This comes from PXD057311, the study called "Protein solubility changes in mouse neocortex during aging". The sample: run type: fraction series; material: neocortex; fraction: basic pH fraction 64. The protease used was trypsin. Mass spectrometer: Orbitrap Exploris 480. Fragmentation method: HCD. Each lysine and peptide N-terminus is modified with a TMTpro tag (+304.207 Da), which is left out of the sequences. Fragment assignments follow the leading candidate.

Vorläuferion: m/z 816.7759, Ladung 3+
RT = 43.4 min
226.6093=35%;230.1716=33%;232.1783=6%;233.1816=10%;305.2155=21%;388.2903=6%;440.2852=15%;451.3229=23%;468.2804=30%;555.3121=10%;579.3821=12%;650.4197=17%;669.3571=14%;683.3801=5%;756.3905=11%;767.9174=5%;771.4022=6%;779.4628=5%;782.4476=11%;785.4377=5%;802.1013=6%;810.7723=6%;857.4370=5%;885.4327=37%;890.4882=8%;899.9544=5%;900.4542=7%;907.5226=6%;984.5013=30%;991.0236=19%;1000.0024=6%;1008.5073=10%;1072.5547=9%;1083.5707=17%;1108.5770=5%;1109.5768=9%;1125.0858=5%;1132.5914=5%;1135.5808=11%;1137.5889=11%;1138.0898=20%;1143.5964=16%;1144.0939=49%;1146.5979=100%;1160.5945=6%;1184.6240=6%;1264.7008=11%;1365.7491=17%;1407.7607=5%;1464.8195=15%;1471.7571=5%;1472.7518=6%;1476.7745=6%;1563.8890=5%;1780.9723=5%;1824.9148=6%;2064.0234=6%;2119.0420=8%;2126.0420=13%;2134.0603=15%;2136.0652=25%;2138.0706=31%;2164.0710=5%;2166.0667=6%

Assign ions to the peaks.
y1+ +K: 451.3229
y2+ +Q: 579.3821
y3+ +A: 650.4197
y4+ +E: 779.4628
y5+ +Q: 907.5226
y9+: 1264.7008
y10+ +T: 1365.7491
y10++: 683.3801
y11+ +V: 1464.8195
y12+ +V: 1563.8890
y12++: 782.4476
y14++ +SE: 890.4882
y16++ +SN: 991.0236
b1+ +Y: 468.2804
b2+ +S: 555.3121
b3+ +N: 669.3571
b4+ +S: 756.3905
b5+ +E: 885.4327
b6+ +V: 984.5013
b7+ +V: 1083.5707
b8+ +T: 1184.6240
b12++: 771.4022
b14++ +QE: 899.9544
a1+: 440.2852
a5+: 857.4370
parent-H2O+++: 810.7723
intact tag: 305.2155
b14++ iso1: 900.4542

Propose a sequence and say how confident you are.
YSNSEVVTGSGRQEAQK (near certain, 99%)

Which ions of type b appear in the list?
b1, b2, b3, b4, b5, b6, b7, b8, b12 and b14.

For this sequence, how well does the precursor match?
Calc. m/z 816.7707, error +6.4 ppm.